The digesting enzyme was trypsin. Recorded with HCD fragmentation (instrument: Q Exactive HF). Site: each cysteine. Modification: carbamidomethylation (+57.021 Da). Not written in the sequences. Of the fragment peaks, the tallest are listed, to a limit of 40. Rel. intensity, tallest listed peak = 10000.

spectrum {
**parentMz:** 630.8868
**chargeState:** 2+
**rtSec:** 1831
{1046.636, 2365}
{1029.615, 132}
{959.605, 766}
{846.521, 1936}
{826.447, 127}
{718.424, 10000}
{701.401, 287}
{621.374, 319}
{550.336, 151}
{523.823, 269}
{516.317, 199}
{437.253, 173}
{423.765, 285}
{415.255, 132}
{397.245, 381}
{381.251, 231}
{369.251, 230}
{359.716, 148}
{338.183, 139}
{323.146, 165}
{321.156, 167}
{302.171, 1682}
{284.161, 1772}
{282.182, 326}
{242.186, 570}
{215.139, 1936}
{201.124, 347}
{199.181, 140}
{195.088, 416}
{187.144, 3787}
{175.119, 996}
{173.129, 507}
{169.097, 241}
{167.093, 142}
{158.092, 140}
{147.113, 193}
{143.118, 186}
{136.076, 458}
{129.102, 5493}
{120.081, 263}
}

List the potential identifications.
TLSLKPAIVYR (99%)

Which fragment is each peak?
y6 718.42
a2 187.14
y9 1046.64
b2 215.14
y7 846.52
b3-H2O 284.16
b3 302.17
y1 175.12
y8 959.61
int(LK) 242.19
int(LS-CO) 173.13
imm. Y 136.08
b4-H2O 397.25
int(LS) 201.12
int(PAI) 282.18
y5 621.37
y6-NH3 701.40
y7++ 423.77
y9++ 523.82
int(PA) 169.10
int(PAIV) 381.25
y3 437.25
y2-NH3 321.16
y4 550.34
y6++ 359.72
y1-NH3 158.09
y2 338.18
y9-NH3 1029.62
b4 415.26

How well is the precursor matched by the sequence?
-0.9 ppm, based on a calculated m/z of 630.8874.

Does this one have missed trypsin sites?
No, none.

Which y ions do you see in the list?
y1, y2, y3, y4, y5, y6, y7, y8 and y9.

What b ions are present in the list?
b2, b3 and b4.